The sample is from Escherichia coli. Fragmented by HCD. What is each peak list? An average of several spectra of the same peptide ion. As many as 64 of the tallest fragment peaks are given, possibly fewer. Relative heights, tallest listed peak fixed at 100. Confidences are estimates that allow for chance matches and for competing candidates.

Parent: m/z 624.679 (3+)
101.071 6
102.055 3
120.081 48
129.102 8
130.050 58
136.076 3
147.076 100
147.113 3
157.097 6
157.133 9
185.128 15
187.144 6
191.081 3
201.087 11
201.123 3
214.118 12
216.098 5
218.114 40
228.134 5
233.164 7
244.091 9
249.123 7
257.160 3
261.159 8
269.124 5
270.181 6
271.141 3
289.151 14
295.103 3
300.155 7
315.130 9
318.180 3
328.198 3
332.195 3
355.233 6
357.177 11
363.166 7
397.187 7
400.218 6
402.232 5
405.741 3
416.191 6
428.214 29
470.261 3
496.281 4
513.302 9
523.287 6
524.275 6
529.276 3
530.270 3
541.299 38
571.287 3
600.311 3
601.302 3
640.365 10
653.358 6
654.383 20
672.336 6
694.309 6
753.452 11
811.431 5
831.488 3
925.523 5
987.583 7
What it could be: {"IADQLIVGGGIANTFIAAQ": "firm, 99%"}
PTMs: none
Molecular formula: C84H138N22O26
Theoretical neutral mass: 1871.0153 Da
Intensity explained: 82%
Backbone bonds with an ion: 10 of 18
Species: Escherichia coli
Residues whose order the peaks leave open: I1-A2, G8-F15
Peak annotations:
101.07 → imm Q
120.08 → imm F
129.10 → internal VG-CO
130.05 → y1-NH3
147.08 → y1
157.10 → internal VG
157.13 → a2
185.13 → b2
201.09 → y2-NH3
214.12 → internal VGG
216.10 → internal NT
218.11 → y2
228.13 → internal GGI
233.16 → internal FI-CO
244.09 → internal DQ
249.12 → internal TF
261.16 → internal FI
270.18 → internal IVG
271.14 → y3-H2O
289.15 → y3
300.16 → b3
315.13 → internal ADQ
332.20 → internal FIA
355.23 → internal QLI
357.18 → internal DQL
363.17 → internal NTF
400.22 → a4
402.23 → y4
428.21 → b4
470.26 → internal DQLI
513.30 → a5
523.29 → b5-H2O
524.28 → b5-NH3
541.30 → b5
654.38 → b6
753.45 → b7